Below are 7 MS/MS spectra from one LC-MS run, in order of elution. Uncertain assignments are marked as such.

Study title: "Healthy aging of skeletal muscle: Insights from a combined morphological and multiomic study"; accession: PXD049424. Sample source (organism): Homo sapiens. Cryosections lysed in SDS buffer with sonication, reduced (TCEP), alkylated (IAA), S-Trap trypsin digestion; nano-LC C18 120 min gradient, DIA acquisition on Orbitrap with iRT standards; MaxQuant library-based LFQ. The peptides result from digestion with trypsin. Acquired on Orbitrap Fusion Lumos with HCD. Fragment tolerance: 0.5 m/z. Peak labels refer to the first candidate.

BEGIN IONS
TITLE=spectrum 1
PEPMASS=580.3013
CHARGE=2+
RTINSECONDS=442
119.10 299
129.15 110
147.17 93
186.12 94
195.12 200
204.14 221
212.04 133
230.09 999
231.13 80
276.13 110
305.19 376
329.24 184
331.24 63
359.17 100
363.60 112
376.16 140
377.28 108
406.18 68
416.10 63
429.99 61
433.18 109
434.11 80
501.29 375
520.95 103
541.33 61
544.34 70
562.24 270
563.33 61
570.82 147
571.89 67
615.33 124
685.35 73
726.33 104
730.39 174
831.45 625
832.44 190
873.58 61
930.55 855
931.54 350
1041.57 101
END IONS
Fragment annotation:
147.17 y1
501.29 y5
615.33 y6
730.39 y7
831.45 y8
416.10 y8++
930.55 y9
230.09 b2
329.24 b3
129.15 y1-H2O
1041.57 y10-NH3
520.95 y10-H2O++
212.04 b2-H2O
832.44 y8 isotope
931.54 y9 isotope
Candidates, best first: {"TQVTN[Deamidated]NPGTVK": "85%", "TQVTNN[Deamidated]PGTVK": "10%"}

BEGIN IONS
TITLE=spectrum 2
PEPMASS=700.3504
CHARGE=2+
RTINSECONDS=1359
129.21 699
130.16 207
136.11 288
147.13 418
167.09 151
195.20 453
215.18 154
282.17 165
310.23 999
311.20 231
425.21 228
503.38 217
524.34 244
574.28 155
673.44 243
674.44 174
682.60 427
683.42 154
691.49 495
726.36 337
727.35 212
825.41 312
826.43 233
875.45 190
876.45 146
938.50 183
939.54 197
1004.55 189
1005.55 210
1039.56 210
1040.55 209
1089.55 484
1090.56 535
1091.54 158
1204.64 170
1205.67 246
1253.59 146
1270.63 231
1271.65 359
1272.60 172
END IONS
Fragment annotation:
147.13 y1
310.23 y2
425.21 y3
524.34 y4
726.36 y6
825.41 y7
938.50 y8
1039.56 y9
1270.63 y11
574.28 b5
673.44 b6
875.45 b8
1089.55 b10
129.21 y1-H2O
1253.59 y11-NH3
215.18 b2-NH3
136.11 immonium Y
Candidates, best first: {"KCQTLVSDVDYK with an M+1 precursor": "90%"}

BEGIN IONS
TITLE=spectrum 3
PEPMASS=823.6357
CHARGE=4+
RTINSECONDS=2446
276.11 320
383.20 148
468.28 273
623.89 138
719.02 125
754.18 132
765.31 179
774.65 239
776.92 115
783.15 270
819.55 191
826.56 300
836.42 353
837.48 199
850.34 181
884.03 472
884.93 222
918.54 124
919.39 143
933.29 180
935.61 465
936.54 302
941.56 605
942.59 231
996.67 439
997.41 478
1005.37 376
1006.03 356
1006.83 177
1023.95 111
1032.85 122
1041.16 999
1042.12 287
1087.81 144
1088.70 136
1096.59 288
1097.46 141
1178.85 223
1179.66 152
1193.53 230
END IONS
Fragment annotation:
383.20 y3
850.34 y7
1193.53 y10
719.02 y12++
783.15 y14++
826.56 y15++
884.03 y16++
941.56 y17++
1005.37 y18++
1041.16 y19++
1178.85 y21++
765.31 b8
836.42 b9
935.61 b10
468.28 b10++
918.54 b10-NH3
837.48 b9 isotope
936.54 b10 isotope
Candidates, best first: {"LLGPQNAAAVFQAQDDSGAQDSQQHNSEHAR with an M+1 precursor": "90%"}

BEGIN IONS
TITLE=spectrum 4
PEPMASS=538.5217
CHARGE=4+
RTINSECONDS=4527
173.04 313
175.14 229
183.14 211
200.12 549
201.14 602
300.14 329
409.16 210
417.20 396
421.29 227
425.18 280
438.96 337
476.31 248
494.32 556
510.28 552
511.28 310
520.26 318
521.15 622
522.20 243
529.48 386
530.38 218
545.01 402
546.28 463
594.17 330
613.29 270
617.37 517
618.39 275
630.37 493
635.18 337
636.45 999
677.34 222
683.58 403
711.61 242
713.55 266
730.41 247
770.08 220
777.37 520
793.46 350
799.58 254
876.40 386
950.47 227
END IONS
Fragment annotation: nothing assigned
Candidates, best first: no reliable match

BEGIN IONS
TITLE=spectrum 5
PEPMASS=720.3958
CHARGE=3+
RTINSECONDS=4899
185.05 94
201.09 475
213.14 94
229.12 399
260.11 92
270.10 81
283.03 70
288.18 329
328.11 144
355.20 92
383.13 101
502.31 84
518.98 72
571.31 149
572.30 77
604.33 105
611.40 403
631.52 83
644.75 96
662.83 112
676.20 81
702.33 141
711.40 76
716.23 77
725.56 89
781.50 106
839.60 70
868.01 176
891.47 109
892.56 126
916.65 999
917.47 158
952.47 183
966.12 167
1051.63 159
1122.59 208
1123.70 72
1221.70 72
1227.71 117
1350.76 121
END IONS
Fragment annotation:
288.18 y2
571.31 y5
952.47 y9
1051.63 y10
1122.59 y11
1221.70 y12
611.40 y12++
1350.76 y13
725.56 y14++
839.60 y16++
868.01 y17++
916.65 y18++
966.12 y19++
229.12 b2
328.11 b3
213.14 b4++
604.33 b12++
270.10 y2-H2O
201.09 a2
676.20 y13++ or y20-H2O+++
781.50 y7-NH3 or a8
1123.70 y11 isotope
Candidates, best first: {"DIVPGDIVEVAVGD[Dehydrated]KVPADIR": "85%", "anything else": "15%"}

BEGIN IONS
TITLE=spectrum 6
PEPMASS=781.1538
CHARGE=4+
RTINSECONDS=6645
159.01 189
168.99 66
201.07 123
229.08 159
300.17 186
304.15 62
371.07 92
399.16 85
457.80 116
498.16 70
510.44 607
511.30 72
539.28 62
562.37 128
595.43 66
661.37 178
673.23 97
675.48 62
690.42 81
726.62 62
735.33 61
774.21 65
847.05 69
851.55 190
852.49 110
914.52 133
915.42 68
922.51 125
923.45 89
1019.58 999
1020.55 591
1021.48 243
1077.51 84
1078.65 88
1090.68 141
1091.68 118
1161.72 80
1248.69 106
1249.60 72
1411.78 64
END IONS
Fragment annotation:
595.43 y5
851.55 y8
922.51 y9
1019.58 y10
510.44 y10++
1090.68 y11
1161.72 y12
1248.69 y13
1411.78 y14
229.08 b2
300.17 b3
399.16 b4
562.37 b5
661.37 b6
914.52 b9-H2O
1077.51 b10-H2O
201.07 a2
159.01 immonium W
852.49 y8 isotope
915.42 b9-H2O isotope
923.45 y9 isotope
1020.55 y10 isotope
1091.68 y11 isotope
1249.60 y13 isotope
Candidates, best first: {"VEAVYVLGTYLWTDVYSAAPAGAQTFSLK with an M+1 precursor": "99%"}

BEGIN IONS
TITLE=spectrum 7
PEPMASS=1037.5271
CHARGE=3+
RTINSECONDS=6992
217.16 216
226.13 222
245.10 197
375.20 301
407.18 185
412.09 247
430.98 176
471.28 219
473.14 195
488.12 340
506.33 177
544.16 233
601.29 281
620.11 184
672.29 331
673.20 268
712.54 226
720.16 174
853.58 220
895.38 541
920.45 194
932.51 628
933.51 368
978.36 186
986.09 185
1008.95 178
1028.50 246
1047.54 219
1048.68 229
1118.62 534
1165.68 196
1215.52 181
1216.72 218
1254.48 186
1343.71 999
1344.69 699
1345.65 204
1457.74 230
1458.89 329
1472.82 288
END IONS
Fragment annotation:
407.18 y3
506.33 y4
932.51 y8
1047.54 y9
1118.62 y10
1343.71 y12
672.29 y12++
1457.74 y13
245.10 b2
488.12 b4
601.29 b5
895.38 b7
217.16 a2
933.51 y8 isotope
1344.69 y12 isotope
Candidates, best first: {"MLENIFM[Oxidation]PVFEATINPQADPELSVFLK with an M+1 precursor": "85%", "anything else": "15%"}